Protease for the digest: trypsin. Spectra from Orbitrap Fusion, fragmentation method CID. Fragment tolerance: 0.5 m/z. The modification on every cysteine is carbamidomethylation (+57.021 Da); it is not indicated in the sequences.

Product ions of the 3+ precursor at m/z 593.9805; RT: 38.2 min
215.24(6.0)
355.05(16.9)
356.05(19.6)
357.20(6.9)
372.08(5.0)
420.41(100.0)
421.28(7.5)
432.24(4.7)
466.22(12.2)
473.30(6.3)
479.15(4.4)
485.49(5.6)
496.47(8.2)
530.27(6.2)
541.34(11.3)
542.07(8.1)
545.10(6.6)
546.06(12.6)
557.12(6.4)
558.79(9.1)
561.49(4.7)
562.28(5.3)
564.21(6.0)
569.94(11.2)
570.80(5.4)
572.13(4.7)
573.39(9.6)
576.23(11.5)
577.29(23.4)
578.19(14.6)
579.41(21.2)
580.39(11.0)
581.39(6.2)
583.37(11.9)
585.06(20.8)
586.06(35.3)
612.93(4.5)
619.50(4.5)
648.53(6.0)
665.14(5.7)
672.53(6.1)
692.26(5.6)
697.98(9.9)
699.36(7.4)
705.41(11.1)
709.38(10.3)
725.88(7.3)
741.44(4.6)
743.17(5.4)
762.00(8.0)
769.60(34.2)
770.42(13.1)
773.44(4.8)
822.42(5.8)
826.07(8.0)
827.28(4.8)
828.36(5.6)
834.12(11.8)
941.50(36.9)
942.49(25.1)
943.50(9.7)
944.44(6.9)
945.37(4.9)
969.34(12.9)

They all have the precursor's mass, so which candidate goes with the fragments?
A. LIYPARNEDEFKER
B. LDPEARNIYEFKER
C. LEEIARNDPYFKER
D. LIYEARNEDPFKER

LEEIARNDPYFKER, labeled C. Matched fragment ions of the b and y series: 7 for A, 4 for B, 12 for C and 3 for D.

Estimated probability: 99%
Peak annotations:
420.41  y6 2+
941.50  b8
769.60  y12 2+
942.49  b8 M+1
579.41  y4
834.12  y13 2+
648.53  y10 2+
215.24  a2
822.42  y6-NH3
562.28  y4-NH3
372.08  b3
432.24  y3
612.93  y9 2+